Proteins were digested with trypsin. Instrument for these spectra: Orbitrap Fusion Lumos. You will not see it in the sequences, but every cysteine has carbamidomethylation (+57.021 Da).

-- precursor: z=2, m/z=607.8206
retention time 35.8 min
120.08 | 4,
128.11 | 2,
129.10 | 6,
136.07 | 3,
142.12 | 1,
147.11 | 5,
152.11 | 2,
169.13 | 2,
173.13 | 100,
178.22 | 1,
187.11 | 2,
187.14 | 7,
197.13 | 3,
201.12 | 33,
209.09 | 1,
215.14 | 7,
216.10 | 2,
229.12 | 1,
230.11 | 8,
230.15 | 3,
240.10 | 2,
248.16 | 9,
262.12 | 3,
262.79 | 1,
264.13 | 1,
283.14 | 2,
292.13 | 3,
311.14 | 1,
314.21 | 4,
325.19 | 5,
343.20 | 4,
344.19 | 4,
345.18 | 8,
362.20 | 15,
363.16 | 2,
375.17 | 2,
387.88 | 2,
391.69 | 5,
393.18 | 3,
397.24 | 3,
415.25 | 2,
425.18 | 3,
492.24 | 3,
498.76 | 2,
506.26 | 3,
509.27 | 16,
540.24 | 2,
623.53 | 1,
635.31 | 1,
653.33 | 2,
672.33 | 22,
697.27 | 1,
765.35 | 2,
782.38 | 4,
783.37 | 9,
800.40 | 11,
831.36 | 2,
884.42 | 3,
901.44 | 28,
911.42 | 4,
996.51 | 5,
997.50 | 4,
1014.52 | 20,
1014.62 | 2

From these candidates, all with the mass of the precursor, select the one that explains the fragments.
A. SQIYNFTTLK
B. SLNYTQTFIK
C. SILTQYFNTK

C (SILTQYFNTK).

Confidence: 0.99
Peak identities:
mz,ion
120.08,Imm-F
129.10,y1-H2O
136.07,Imm-Y
147.11,y1
173.13,a2
187.14,int(LT-CO)
197.13,int(LT-H2O)
201.12,b2
215.14,int(LT)
216.10,int(NT)
230.11,int(TQ)
230.15,y2-H2O
248.16,y2
262.12,int(FN)
264.13,int(QY-CO)
283.14,int(YF-CO)
292.13,int(QY)
311.14,int(YF)
314.21,b3
325.19,int(LTQ-H2O)
343.20,int(LTQ)
344.19,y3-H2O
345.18,y3-NH3
362.20,y3
363.16,int(FNT)
375.17,int(TQY-H2O)
391.69,y6-H2O++
393.18,int(TQY)
397.24,b4-H2O
415.25,b4
425.18,int(YFN)
492.24,y4-NH3
498.76,y8-H2O++
506.26,int(LTQY)
509.27,y4
540.24,int(TQYF)
672.33,y5
782.38,y6-H2O
783.37,y6-NH3
800.40,y6
884.42,y7-NH3
901.44,y7
996.51,y8-H2O
997.50,y8-NH3
1014.52,y8